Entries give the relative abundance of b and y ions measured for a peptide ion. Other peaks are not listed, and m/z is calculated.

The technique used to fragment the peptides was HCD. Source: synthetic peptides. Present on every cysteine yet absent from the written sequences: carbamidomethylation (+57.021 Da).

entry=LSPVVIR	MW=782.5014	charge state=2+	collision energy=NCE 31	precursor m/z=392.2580
#m/e,INTENSITY,label
175.1190,12,y(1)
201.1234,1,b(2)
243.6736,1,y(4)++
288.2030,6,y(2)
292.2000,41,y(5)++
298.1761,7,b(3)
387.2714,18,y(3)
397.2445,11,b(4)
486.3398,36,y(4)
496.3130,3,b(5)
583.3926,100,y(5)
609.3970,1,b(6)
END

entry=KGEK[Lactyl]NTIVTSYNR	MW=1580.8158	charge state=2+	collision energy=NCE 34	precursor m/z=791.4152
#m/e,INTENSITY,label
175.1190,76,y(1)
186.1237,12,b(2)
289.1619,10,y(2)
315.1663,48,b(3)
452.2252,12,y(3)
515.2824,30,b(4)
539.2573,37,y(4)
629.3253,13,b(5)
640.3049,71,y(5)
704.3594,8,b(12)++
730.3730,11,b(6)
739.3734,100,y(6)
843.4570,18,b(7)
852.4574,64,y(7)
942.5255,20,b(8)
953.5051,65,y(8)
1043.5731,6,b(9)
1067.5480,77,y(9)
1267.6641,55,y(10)
1396.7067,16,y(11)
1453.7281,80,y(12)
END

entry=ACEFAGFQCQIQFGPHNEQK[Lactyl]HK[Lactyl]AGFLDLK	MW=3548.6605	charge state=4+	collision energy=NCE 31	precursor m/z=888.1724
#m/e,INTENSITY,label
147.1128,43,y(1)
260.1969,100,y(2)
375.2238,18,y(3)
488.3079,9,y(4)
550.8086,12,y(9)++
635.3763,1,y(5)
636.2446,11,b(6)
692.3978,26,y(6)
704.0287,4,y(17)+++
714.8959,3,y(11)++
746.7149,4,y(18)+++
763.4349,24,y(7)
836.4387,5,y(13)++
904.9681,1,y(14)++
953.4306,5,b(23)+++
953.4945,51,y(15)++
963.5510,12,y(8)
972.1483,1,y(23)+++
972.4378,1,b(24)+++
982.0052,66,y(16)++
991.1555,11,y(24)+++
1055.5394,62,y(17)++
1100.6099,11,y(9)
1119.5687,33,y(18)++
1176.1107,17,y(19)++
1240.1400,4,y(20)++
1300.7260,6,y(10)
1312.5449,1,b(11)
1320.1554,2,y(21)++
1384.1847,71,y(22)++
1428.7845,1,y(11)
1531.6873,1,b(25)++
1557.8271,5,y(12)
1671.8701,3,y(13)
1808.9290,2,y(14)
END

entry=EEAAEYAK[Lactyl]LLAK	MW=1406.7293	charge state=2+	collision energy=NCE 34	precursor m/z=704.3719
#m/e,INTENSITY,label
147.1128,23,y(1)
218.1499,35,y(2)
259.0925,56,b(2)
330.1296,33,b(3)
331.2340,35,y(3)
401.1667,9,b(4)
439.7709,4,y(7)++
444.3181,41,y(4)
530.2093,2,b(5)
575.3293,1,y(10)++
644.4341,39,y(5)
693.2726,2,b(6)
715.4713,76,y(6)
878.5346,100,y(7)
964.4258,2,b(8)
1007.5771,67,y(8)
1077.5099,1,b(9)
1078.6143,39,y(9)
1149.6514,37,y(10)
END

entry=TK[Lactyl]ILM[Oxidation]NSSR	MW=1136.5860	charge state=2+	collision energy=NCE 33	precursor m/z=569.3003
#m/e,INTENSITY,label
175.1190,19,y(1)
262.1510,4,y(2)
302.1711,100,b(2)
349.1830,5,y(3)
362.1763,2,y(6)++
415.2551,24,b(3)
418.7184,2,y(7)++
463.2259,16,y(4)
518.7764,4,y(8)++
528.3392,3,b(4)
610.2614,26,y(5)
675.3746,3,b(5)
723.3454,67,y(6)
836.4294,87,y(7)
1036.5455,3,y(8)
END